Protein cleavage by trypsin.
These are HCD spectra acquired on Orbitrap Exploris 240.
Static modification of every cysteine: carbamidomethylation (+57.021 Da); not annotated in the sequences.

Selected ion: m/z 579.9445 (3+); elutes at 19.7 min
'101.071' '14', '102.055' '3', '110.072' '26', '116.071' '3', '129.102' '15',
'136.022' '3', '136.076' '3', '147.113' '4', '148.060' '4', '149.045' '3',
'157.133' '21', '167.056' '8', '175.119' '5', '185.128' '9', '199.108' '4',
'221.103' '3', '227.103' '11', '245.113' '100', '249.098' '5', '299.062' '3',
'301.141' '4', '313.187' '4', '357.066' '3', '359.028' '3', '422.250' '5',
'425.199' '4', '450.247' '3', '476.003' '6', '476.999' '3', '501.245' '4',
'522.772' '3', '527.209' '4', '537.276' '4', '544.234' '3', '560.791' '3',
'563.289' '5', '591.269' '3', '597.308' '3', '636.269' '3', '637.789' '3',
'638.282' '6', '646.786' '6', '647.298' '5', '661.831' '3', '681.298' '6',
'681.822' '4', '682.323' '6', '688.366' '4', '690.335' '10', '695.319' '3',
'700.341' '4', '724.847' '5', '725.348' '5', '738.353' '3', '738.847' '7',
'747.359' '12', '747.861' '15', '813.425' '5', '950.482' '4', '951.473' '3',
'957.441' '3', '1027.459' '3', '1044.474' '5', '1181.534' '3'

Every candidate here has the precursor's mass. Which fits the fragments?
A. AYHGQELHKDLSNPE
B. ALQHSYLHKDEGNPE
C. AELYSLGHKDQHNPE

B: ALQHSYLHKDEGNPE.

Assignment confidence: firm
Interpreted peaks: 101.07 [Q immonium], 102.06 [E immonium], 110.07 [H immonium], 136.08 [Y immonium], 148.06 [y1], 157.13 [a2], 185.13 [b2], 227.10 [y2-H2O], 245.11 [y2], 313.19 [b3], 422.25 [a4], 450.25 [b4], 501.25 [HSYL internal], 527.21 [y5-H2O], 537.28 [b5], 597.31 [b10++], 661.83 [b11++], 681.82 [b12-NH3++], 682.32 [b12-NH3++ isotope], 690.34 [b12++], 700.34 [b6], 738.35 [b13-H2O++], 738.85 [b13-NH3++], 747.36 [b13++], 747.86 [b13++ isotope], 813.43 [b7], 950.48 [b8]